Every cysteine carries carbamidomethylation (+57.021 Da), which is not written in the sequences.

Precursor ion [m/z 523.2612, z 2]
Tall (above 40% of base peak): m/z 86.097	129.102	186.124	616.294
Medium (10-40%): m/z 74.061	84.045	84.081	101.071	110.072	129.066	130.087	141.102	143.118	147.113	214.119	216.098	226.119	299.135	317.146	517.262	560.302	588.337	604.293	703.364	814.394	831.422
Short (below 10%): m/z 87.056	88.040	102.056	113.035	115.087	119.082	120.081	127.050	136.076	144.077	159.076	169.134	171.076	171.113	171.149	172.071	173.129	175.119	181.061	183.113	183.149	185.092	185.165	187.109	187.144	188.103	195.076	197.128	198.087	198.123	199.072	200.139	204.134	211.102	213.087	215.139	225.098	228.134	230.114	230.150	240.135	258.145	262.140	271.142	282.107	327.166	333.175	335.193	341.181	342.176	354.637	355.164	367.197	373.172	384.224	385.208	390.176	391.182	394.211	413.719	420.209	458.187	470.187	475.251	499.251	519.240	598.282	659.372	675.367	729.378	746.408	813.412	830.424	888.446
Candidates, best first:
#1 TNTIPQEDK 0.99
Modified residues: none
Elemental formula: C43H72N12O18
Theoretical neutral mass: 1044.5088 Da
Precursor mass error: -0.9 ppm
Explained intensity: 49%
Observed mass: 1044.508 Da
Order taken from the database: T1-N2
Fragment annotation:
mz,ion
74.061,a1
84.045,Imm-E-H2O
84.081,Imm-K-NH3
86.097,Imm-L/I
87.056,Imm-N
88.040,Imm-D
101.071,Imm-Q
102.056,Imm-E
129.102,y1-H2O
130.087,y1-NH3
147.113,y1
188.103,a2
198.087,b2-H2O
199.072,b2-NH3
216.098,b2
262.140,y2
299.135,b3-H2O
317.146,b3
355.164,internal PQE
373.172,y3-H2O
391.182,y3
470.187,internal PQED
519.240,y4
598.282,y5-H2O
616.294,y5
729.378,y6
830.424,y7

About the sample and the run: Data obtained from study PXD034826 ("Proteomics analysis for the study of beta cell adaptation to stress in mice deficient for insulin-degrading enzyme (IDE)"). Organism: Mus musculus. Cleavage enzyme: trypsin. Mass spectrometer: timsTOF. Processing: isotope clusters collapsed and converted to charge 1; other peaks left as measured.